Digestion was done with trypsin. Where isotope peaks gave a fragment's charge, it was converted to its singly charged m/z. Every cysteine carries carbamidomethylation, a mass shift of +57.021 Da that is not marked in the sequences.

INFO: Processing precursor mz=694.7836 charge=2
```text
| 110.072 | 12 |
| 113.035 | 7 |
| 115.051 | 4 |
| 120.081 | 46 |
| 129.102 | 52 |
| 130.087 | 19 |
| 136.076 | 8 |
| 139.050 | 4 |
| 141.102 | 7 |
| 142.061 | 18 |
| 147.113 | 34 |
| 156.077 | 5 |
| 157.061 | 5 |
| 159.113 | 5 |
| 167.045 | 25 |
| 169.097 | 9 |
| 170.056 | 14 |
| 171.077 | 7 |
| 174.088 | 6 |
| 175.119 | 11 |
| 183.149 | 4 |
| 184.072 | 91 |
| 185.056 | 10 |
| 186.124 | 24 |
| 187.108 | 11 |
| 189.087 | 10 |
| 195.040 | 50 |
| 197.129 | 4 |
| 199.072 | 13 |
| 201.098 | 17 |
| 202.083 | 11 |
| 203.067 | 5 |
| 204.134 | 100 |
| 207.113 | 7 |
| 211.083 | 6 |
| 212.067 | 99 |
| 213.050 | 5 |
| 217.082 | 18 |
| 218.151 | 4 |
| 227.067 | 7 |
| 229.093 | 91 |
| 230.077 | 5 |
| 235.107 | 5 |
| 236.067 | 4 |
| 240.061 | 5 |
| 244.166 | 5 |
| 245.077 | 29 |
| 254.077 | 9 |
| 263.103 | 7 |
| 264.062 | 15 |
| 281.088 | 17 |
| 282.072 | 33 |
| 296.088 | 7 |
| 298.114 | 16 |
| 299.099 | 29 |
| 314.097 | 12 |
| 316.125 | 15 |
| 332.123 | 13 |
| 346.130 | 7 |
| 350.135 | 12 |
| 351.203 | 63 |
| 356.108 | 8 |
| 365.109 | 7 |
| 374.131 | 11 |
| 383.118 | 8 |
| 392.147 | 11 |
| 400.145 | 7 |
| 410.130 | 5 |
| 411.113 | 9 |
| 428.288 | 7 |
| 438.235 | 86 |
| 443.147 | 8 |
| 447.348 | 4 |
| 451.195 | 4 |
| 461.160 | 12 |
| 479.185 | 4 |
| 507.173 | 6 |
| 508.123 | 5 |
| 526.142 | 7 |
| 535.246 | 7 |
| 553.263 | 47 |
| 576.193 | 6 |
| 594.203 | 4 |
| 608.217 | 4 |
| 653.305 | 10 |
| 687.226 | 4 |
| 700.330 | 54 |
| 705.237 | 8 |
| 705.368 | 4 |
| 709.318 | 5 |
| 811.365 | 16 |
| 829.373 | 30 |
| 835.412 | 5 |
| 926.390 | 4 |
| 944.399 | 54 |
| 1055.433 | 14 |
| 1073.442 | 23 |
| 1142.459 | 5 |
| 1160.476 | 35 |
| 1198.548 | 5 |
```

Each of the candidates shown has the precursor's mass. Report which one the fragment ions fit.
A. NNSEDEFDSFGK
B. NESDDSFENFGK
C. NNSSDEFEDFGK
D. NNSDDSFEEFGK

A, peptide NNSEDEFDSFGK.

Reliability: 0.99
Fragment annotation:
147.11: y1
204.13: y2
351.20: y3
438.24: y4
553.26: y5
700.33: y6
829.37: y7
944.40: y8
1073.44: y9
1160.48: y10
229.09: b2
316.13: b3
129.10: y1-H2O
130.09: y1-NH3
186.12: y2-H2O
187.11: y2-NH3
811.37: y7-H2O
926.39: y8-H2O
1055.43: y9-H2O
1142.46: y10-H2O
211.08: b2-H2O
212.07: b2-NH3
298.11: b3-H2O
299.10: b3-NH3
201.10: a2
174.09: internal NS-CO
184.07: internal NS-H2O
185.06: internal DS-H2O
189.09: internal SE-CO
199.07: internal SE-H2O
202.08: internal NS
203.07: internal DS
207.11: internal SF-CO
217.08: internal SE
227.07: internal ED-H2O
235.11: internal SF
245.08: internal ED
263.10: internal FD
332.12: internal FDS-H2O
350.14: internal FDS
392.15: internal DEF
507.17: internal DEFD
120.08: imm(F)